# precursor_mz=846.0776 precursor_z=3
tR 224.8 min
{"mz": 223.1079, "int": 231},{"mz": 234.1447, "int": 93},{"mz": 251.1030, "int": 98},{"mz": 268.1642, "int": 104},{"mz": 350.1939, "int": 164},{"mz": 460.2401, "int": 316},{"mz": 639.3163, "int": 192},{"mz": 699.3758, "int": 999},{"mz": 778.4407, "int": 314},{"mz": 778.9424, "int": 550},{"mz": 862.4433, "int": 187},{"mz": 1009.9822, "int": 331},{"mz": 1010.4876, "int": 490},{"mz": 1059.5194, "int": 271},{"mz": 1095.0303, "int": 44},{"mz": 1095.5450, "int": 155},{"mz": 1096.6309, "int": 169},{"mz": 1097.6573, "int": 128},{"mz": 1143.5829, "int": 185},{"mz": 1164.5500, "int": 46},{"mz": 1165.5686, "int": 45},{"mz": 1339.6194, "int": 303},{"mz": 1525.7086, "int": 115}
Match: YSPAVTALAHWSQDFYPQLGER (high, 90%)
Modified residues: none
Explained intensity: 64%
Backbone bonds with an ion: 8 of 21
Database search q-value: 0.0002
Protein: Glycine oxidase (thiO, Q88Q83)
Taxon: Pseudomonas putida
Order not fixed by the main ion series: Y1-S2, T6-H10, S12-F15, P17-R22
Fragment annotation:
699.3758 y6
350.1939 y6(2+)
862.4433 y7
1339.6194 y11
1525.7086 y12
1009.9822 y17(2+)
1059.5194 y18(2+)
1095.0303 y19(2+)
1143.5829 y20(2+)
251.1030 b2
223.1079 a2
268.1642 int(PAV)
1010.4876 y17(2+) iso1

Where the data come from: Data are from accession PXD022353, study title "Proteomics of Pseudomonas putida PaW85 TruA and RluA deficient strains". The analysed material came from Pseudomonas putida KT2440. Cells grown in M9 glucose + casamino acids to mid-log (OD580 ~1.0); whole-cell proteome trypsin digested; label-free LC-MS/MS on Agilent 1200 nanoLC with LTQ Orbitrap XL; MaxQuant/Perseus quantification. Sample conditions: strain: PaW85 (KT2440 isogenic); material: whole cells; genotype: rluA deletion; medium: M9 glucose + casamino acids; time: mid-log phase. The proteins underwent trypsin digestion. Analysis was carried out on LTQ Orbitrap XL.